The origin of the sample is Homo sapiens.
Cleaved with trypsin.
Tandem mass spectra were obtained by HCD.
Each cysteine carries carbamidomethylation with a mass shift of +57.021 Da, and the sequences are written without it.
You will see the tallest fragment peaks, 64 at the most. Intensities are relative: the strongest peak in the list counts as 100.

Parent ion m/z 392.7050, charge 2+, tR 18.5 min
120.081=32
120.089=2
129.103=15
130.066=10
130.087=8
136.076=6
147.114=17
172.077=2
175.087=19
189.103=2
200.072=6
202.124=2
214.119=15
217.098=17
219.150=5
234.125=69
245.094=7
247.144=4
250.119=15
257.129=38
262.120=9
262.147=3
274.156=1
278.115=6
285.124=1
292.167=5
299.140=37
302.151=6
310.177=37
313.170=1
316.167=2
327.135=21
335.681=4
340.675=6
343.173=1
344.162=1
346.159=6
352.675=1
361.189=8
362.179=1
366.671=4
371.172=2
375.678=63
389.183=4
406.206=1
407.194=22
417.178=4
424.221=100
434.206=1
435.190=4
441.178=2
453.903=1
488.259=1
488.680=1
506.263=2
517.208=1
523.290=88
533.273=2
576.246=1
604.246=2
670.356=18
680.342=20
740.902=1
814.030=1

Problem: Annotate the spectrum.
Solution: 147.114 y1, 310.177 y2, 424.221 y3, 523.290 y4, 262.147 y4^2, 670.356 y5, 335.681 y5^2, 262.120 b2, 361.189 b3, 129.103 y1-H2O, 130.087 y1-NH3, 292.167 y2-H2O, 407.194 y3-NH3, 506.263 y4-NH3, 245.094 b2-NH3, 344.162 b3-NH3, 234.125 a2, 214.119 int. VN, 219.150 int. FV-CO, 247.144 int. FV, 250.119 int. NY-CO, 278.115 int. NY, 120.081 immonium F, 136.076 immonium Y

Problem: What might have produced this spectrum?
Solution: {"NFVNYK": 0.99}

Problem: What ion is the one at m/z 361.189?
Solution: What appears at m/z 361.189 is b3, namely the first 3 residues (NFV), charge 1+.

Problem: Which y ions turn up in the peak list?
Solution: y1, y2, y3, y4 and y5.